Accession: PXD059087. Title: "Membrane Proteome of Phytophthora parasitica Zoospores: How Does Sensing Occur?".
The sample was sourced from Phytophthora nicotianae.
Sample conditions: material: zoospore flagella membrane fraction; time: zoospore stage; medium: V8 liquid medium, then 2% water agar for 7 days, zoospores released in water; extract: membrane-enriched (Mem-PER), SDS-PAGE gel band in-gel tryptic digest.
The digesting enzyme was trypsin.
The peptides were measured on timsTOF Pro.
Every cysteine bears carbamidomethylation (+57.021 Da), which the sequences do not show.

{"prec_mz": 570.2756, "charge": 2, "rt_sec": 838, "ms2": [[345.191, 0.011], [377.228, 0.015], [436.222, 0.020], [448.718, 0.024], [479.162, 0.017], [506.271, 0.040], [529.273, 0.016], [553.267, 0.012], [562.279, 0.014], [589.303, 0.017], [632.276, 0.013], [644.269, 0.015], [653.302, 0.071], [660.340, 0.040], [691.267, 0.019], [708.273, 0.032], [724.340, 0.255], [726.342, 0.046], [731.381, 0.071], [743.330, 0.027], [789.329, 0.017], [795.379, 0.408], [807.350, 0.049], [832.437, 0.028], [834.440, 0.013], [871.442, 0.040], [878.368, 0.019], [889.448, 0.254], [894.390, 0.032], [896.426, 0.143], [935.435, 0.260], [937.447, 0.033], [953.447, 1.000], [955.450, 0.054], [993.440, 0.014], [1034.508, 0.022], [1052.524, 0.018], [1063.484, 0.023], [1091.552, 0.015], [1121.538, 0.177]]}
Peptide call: SVGTAAM[Oxidation]EMVK
Match confidence: secure, 98%
Other candidates: nothing close
Modifications: oxidation on M7 | Formula: C46H82N12O17S2 | Theoretical neutral mass: 1138.5362 Da | Precursor mass error: +0.4 ppm | Share of listed intensity explained: 79% | Measured neutral mass: 1138.537 Da
Fragment matches:
377.228: y3
506.271: y4
653.302: y5
724.340: y6
795.379: y7
896.426: y8
448.718: y8(2+)
953.447: y9
1052.524: y10
993.440: b10
589.303: y5-CH4SO
660.340: y6-CH4SO
731.381: y7-CH4SO
889.448: y9-CH4SO
935.435: y9-H2O
1034.508: y10-H2O
479.162: int(AM[Oxidation]EM)